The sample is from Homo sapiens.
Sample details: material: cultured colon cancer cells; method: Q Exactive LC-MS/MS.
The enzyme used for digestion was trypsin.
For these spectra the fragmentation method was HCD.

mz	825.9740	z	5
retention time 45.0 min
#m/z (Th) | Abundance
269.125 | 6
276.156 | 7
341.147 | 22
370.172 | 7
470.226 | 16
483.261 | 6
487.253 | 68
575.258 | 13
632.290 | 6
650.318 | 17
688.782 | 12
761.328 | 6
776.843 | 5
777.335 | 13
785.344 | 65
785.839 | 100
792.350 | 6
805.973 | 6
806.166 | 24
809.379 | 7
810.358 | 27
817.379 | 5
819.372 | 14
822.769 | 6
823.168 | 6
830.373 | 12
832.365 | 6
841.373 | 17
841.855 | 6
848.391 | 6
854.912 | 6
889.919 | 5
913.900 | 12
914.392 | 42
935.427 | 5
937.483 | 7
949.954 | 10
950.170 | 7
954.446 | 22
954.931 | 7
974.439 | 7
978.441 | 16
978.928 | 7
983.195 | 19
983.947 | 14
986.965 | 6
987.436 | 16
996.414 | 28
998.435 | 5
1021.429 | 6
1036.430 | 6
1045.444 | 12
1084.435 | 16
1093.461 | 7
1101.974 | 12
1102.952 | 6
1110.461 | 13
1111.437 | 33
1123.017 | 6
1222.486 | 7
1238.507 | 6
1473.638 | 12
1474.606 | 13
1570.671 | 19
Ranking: {"TPNGPNIDKKEEDLEDKNNFGAEPPHQN[Deamidated]GEC[Carbamidomethyl]YPNEK": "75%", "TPNGPNIDKKEEDLEDKNNFGAEPPHQ[Deamidated]NGEC[Carbamidomethyl]YPNEK": "10%"}
The site of the modification is ambiguous.
From protein: Heat shock protein 105 kDa (HSPH1, Q92598)
Peak annotations (first sequence):
276.156	y2
487.253	y4
650.318	y5
810.358	y6
996.414	y8
1111.437	y9
688.782	y11^2
1473.638	y12
1570.671	y13
785.839	y13^2
914.392	y16^2
1101.974	y19^2
370.172	b4
809.379	b8
937.483	b9
470.226	y4-NH3
1222.486	y10-NH3
776.843	y13-H2O^2
777.335	y13-NH3^2
841.855	y14-NH3^2
978.928	y17-H2O^2
1036.430	y18-NH3^2
1093.461	y19-NH3^2
792.350	b8-NH3
889.919	b16-NH3^2
269.125	int. PNG
341.147	int. PNE
575.258	int. PPHQN[Deamidated]